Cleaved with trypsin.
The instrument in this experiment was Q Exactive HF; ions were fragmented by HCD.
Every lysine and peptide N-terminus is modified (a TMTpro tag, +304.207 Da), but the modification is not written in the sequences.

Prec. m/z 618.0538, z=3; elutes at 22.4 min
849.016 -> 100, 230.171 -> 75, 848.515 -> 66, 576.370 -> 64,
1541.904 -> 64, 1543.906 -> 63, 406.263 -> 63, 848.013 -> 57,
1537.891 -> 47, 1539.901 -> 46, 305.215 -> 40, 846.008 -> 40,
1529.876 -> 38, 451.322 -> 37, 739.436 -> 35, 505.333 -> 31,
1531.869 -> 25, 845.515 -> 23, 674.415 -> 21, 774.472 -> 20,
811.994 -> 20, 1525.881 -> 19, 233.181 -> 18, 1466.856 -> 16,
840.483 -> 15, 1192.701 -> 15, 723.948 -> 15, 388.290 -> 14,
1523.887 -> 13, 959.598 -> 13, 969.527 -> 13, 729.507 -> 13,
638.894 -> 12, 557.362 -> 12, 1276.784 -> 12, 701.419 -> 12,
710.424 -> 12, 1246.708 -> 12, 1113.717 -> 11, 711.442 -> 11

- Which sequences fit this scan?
  TVAYTEKK
Certainty: confident

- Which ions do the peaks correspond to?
  451.322 is y1 | 1113.717 is y4 | 557.362 is y4^2 | 1276.784 is y5 | 638.894 is y5^2 | 674.415 is y6^2 | 723.948 is y7^2 | 406.263 is b1 | 505.333 is b2 | 576.370 is b3 | 739.436 is b4 | 840.483 is b5 | 969.527 is b6 | 701.419 is b7^2 | 711.442 is a4 | 305.215 is whole tag

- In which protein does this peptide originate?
  Protein disulfide-isomerase A3 (Pdia3, P27773), residues 219 to 226.

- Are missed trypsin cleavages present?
  Count: 1. Location: after K7.

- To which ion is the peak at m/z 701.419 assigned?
  For m/z 701.419, the assignment is b7^2: the first 7 residues (TVAYTEK), charge 2+.

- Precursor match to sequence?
  Computed m/z 618.0502, giving +5.8 ppm error.